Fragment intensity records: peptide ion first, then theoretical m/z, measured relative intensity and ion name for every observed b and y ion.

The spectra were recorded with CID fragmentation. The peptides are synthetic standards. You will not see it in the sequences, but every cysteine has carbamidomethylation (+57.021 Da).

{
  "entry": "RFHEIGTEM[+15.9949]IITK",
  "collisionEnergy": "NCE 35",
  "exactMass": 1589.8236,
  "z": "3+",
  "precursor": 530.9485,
  "mz_array": [147.113, 152.592, 181.126, 221.121, 237.668, 248.160, 285.643, 304.177, 311.186, 342.185, 361.245, 370.696, 421.219, 426.231, 441.236, 454.742, 474.329, 485.741, 511.284, 559.258, 570.278, 615.800, 621.364, 644.334, 672.342, 683.362, 717.869, 722.866, 740.384, 750.407, 841.432, 851.454, 908.476, 970.474, 1021.560, 1117.510, 1150.602, 1230.594],
  "intensity_array": [1, 5, 10, 142, 19, 214, 926, 136, 27, 1000, 149, 321, 192, 132, 828, 82, 221, 226, 306, 227, 961, 377, 318, 78, 375, 280, 43, 167, 146, 292, 32, 218, 985, 15, 120, 3, 20, 5],
  "ann": ["y1", "b2^2", "y3^2", "b3^2", "y4^2", "y2", "b4^2", "b2", "y5^2", "b5^2", "y3", "b6^2", "b7^2", "y7^2", "b3", "y8^2", "y4", "b8^2", "y9^2", "b9^2", "b4", "b10^2", "y5", "y11^2", "b11^2", "b5", "y12^2", "b12^2", "b6", "y6", "b7", "y7", "y8", "b8", "y9", "b9", "y10", "b10"]
}

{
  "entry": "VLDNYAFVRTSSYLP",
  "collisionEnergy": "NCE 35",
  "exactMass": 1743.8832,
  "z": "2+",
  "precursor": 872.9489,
  "mz_array": [328.187, 392.218, 412.219, 442.230, 461.753, 479.250, 535.287, 566.282, 570.806, 590.311, 605.293, 652.338, 667.330, 676.330, 677.344, 709.359, 758.875, 815.417, 823.398, 823.415, 823.431, 922.467, 922.499, 1069.568, 1078.568, 1140.605, 1179.616, 1266.648, 1303.668, 1353.680, 1417.711, 1516.743, 1532.738, 1629.827],
  "intensity_array": [6, 1, 1, 7, 1, 10, 4, 5, 4, 1, 21, 11, 29, 22, 19, 39, 223, 1000, 163, 163, 163, 84, 84, 46, 74, 43, 19, 59, 7, 14, 8, 59, 5, 27],
  "ann": ["b3", "y3", "y7^2", "b4", "y8^2", "y4", "y9^2", "y5", "y10^2", "b10^2", "b5", "y11^2", "y6", "b6", "b12^2", "y12^2", "b13^2", "b14^2", "b7", "y14^2", "y7", "b8", "y8", "y9", "b9", "y10", "b10", "b11", "y11", "b12", "y12", "b13", "y13", "b14"]
}

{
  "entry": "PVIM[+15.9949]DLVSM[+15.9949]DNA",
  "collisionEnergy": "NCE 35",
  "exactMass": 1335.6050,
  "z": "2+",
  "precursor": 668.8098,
  "mz_array": [197.128, 204.098, 310.213, 319.125, 457.248, 466.160, 553.192, 572.275, 652.261, 685.359, 765.345, 784.427, 871.459, 880.372, 1018.495, 1027.407, 1133.522, 1140.491, 1239.560, 1247.565],
  "intensity_array": [4, 2, 22, 20, 42, 56, 609, 38, 246, 131, 15, 1000, 52, 20, 54, 15, 36, 1, 1, 1],
  "ann": ["b2", "y2", "b3", "y3", "b4", "y4", "y5", "b5", "y6", "b6", "y7", "b7", "b8", "y8", "b9", "y9", "b10", "y10", "y11", "b11"]
}

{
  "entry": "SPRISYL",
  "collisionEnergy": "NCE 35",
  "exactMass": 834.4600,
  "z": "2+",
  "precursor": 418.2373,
  "mz_array": [132.102, 185.092, 271.158, 295.165, 326.195, 341.193, 352.690, 374.721, 382.197, 454.277, 495.281, 541.309, 651.382, 704.373, 748.435],
  "intensity_array": [161, 9, 6, 281, 2, 62, 140, 61, 35, 107, 41, 361, 40, 1000, 5],
  "ann": ["y1", "b2", "b5^2", "y2", "y5^2", "b3", "b6^2", "y6^2", "y3", "b4", "y4", "b5", "y5", "b6", "y6"]
}

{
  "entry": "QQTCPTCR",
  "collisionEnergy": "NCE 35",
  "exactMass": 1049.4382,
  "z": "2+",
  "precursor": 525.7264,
  "mz_array": [175.119, 257.124, 335.150, 347.144, 358.172, 397.668, 436.197, 461.697, 518.203, 533.250, 615.255, 693.281, 716.303, 794.328, 876.334, 922.387],
  "intensity_array": [34, 51, 47, 47, 39, 89, 68, 76, 332, 1000, 61, 163, 23, 120, 11, 21],
  "ann": ["y1", "b2", "y2", "y5^2", "b3", "y6^2", "y3", "y7^2", "b4", "y4", "b5", "y5", "b6", "y6", "b7", "y7"]
}